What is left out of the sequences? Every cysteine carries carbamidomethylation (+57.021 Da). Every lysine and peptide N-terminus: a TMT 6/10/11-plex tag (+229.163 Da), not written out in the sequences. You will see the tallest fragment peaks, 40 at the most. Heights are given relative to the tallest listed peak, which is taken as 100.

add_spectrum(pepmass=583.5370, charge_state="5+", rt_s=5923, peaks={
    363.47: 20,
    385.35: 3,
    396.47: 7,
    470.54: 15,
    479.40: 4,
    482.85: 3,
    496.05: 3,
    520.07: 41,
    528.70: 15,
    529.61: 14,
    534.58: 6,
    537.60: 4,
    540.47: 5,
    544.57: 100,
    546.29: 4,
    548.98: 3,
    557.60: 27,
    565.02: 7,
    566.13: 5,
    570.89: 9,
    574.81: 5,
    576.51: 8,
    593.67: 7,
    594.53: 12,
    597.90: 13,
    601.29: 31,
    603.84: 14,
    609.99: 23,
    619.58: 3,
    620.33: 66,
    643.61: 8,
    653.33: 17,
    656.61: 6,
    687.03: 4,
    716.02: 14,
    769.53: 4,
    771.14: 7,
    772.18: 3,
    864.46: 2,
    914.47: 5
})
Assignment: AELLISTVGPEECVVPFLTRPK
Probability: 99%
Monoisotopic mass: 2912.6451 Da | Precursor error: +1.2 ppm | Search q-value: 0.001 | Source protein: Methionine--tRNA ligase, cytoplasmic (Mars1, Q68FL6) | Species: Mus musculus | Measured neutral mass: 2912.649 Da | Residues the ladder does not order: A1-L4, S6-T7, P10-C13, P16-K22
Peak identities:
  544.57 y(7)^2+
  643.61 y(9)^2+
  601.29 y(13)^3+
  620.33 y(14)^3+
  653.33 y(15)^3+
  716.02 y(17)^3+
  656.61 b(4)
  769.53 b(5)
  557.60 b(9)^2+
  864.46 b(14)^2+

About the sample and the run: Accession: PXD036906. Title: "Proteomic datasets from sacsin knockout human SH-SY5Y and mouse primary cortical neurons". The sample was prepared from Mus musculus. The digesting enzyme was trypsin. MS2 fragmentation method: CID. Fragment m/z values are accurate only to about 0.5.